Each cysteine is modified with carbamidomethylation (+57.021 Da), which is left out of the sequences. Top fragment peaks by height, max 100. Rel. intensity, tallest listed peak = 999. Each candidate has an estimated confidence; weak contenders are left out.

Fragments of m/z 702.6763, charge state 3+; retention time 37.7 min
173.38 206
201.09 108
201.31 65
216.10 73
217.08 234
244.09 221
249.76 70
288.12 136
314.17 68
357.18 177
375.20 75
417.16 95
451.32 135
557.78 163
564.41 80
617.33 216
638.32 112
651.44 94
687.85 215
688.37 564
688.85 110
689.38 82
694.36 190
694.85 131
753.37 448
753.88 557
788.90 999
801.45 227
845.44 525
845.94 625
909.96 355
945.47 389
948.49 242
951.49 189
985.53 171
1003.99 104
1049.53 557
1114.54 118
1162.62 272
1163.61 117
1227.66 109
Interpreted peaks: y_11++ (638.32), y_12++ (687.85), y_13++ (753.37), y_14++ (788.90), y_15++ (845.44), y_16++ (909.96), y_17++ (945.47), b_2 (217.08), b_3 (288.12), b_4 (417.16), int AEL (314.17), y_13++ isotope (753.88), y_15++ isotope (845.94)
Interpretation: TDAELAMVTEELDRVNGSR
Assignment confidence: 90%
Modifications: none | Formula: C85H144N26O34S | Calculated mass: 2105.0059 Da | Share of listed intensity explained: 49% | Backbone bonds with an ion: 7 of 18 | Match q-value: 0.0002 | Protein match: Chromosome partition protein Smc (smc1, A0A0D8FW87) | Position in protein: 310-328 | Species: Ferrimicrobium acidiphilum | Measured neutral mass: 2105.007 Da | Residues the ladder does not order: T1-D2, T9-R19

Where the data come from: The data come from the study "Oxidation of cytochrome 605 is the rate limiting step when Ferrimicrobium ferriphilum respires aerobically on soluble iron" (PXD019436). Organism(s): Ferrimicrobium acidiphilum DSM 19497. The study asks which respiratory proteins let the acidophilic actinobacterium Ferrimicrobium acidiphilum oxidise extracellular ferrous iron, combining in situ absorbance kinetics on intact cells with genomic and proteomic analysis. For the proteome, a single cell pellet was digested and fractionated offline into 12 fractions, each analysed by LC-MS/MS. Recorded for this sample: strain: DSM 19497; material: cells. Proteolysis: trypsin. Data were collected with HCD fragmentation on Orbitrap Fusion.